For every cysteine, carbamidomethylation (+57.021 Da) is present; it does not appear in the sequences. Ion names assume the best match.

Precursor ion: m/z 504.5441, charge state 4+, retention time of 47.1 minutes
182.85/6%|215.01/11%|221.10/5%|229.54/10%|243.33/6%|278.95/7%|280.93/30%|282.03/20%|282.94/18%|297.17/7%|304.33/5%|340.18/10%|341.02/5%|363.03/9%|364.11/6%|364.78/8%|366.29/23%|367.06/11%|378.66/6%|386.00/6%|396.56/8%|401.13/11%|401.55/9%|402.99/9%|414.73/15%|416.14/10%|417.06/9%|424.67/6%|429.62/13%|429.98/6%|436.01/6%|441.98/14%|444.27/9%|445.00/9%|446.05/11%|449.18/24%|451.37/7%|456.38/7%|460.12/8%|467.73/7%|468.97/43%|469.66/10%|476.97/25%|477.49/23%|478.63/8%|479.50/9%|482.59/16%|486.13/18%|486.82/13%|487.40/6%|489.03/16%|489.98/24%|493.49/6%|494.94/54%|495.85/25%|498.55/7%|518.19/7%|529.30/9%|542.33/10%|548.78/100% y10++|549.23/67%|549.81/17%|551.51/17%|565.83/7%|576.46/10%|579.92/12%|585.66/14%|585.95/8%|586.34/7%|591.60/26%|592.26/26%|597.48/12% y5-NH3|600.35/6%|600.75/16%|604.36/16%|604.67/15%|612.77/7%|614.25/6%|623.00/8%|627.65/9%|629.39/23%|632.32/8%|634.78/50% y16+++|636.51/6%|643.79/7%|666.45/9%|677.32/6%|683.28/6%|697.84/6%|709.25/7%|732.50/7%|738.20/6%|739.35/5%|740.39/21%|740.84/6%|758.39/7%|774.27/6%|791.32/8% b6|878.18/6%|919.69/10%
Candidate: LEKEYQQPISGQLLLKK
Confidence in the match: 90%
Elemental formula: C92H155N23O27
Monoisotopic mass: 2014.1463 Da
Taxon: Escherichia coli
Residues whose order the peaks leave open: E2-Q6, P8-K17

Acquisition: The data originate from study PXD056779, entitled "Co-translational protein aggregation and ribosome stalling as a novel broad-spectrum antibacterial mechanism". The sample under study is from Escherichia coli. Conditions of this sample: material: cells. Enzymatic digestion was performed using trypsin. Mass spectrometer: LTQ Orbitrap Elite. The fragment scans are low resolution (about ±0.5 m/z).